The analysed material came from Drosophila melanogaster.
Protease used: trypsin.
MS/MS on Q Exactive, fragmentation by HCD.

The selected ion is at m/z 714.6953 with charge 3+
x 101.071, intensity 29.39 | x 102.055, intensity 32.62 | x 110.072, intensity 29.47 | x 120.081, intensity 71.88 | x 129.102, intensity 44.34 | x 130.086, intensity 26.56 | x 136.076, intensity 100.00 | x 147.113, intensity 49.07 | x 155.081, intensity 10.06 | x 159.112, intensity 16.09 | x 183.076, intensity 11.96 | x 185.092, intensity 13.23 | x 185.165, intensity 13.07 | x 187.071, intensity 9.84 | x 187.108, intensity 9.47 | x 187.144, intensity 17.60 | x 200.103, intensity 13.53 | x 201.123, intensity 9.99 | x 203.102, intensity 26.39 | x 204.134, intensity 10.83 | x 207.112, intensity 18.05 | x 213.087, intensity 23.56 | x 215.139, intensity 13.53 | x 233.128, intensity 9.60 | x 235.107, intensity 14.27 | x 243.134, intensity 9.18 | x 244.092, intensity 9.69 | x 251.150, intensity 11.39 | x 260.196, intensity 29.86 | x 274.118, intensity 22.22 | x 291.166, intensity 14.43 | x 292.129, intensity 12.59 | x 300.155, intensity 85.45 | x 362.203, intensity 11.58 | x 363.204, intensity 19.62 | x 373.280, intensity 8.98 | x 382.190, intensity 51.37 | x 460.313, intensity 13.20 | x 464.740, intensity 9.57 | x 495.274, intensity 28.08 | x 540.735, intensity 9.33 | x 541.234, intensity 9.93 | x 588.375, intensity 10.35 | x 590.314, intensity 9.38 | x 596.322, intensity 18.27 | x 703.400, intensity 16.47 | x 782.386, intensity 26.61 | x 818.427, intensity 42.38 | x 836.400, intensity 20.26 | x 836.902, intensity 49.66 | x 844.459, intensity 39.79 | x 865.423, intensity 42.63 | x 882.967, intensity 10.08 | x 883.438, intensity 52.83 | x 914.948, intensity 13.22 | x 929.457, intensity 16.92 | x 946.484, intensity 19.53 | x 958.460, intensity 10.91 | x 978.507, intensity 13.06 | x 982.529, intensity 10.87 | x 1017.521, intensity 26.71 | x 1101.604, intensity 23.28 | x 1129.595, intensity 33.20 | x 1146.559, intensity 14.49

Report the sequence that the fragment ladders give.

In neutral form, the 3+ precursor at m/z 714.6953 has a mass of 2141.064 Da.

Here is the y series, read from the C-terminus and starting from water plus a proton (19.018):
y1 147.113: +128.095 = K
y2 260.196: +113.083 = L/I
y3 373.280: +113.084 = L/I
y4 460.313: +87.033 = S
y5 588.375: +128.062 = Q
y6 703.400: +115.025 = D
y7 818.427: +115.027 = D
y8 946.484: +128.057 = Q
y9 1017.521: +71.037 = A
y10 1146.559: +129.038 = E
Taking the last y ion from MH+ leaves 995.51 = a stretch that the mass alone does not identify

From the N-terminus, the b series, with one proton (1.007) as its origin:
b(n) 382.190: +381.183 = a stretch that the mass alone does not identify
b(n) 495.274: +113.084 = L/I
b(n) 596.322: +101.048 = T
b(n) 782.386: +186.064 = a mass that would fit W, or A + D, or E + G
b(n) 883.438: +101.052 = T

From b 883.438, y 1146.559 and the neutral mass: 113.08 = L/I

These steps get as far as [gap 381.183]LT[gap 186.064]TLEAQDDQSLLK, leaving the gaps open. Mass does not tell L from I, so L stands for either.

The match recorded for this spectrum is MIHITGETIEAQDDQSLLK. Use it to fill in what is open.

381.183: MIH, 381.183 by calculation
186.064: GE, 186.064 by calculation
The whole peptide comes to 2141.067 Da, against 2141.064 measured.

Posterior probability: 99%
Explained peaks:
101.071	imm(Q)
102.055	imm(E)
110.072	imm(H)
129.102	y1-H2O
130.086	y1-NH3
147.113	y1
187.144	y3^2+
260.196	y2
373.280	y3
382.190	b3
460.313	y4
464.740	y8-H2O^2+
495.274	b4
588.375	y5
596.322	b5
703.400	y6
782.386	b7
818.427	y7
865.423	b8-H2O
883.438	b8
929.457	y8-NH3
946.484	y8
978.507	b9-H2O
1017.521	y9
1146.559	y10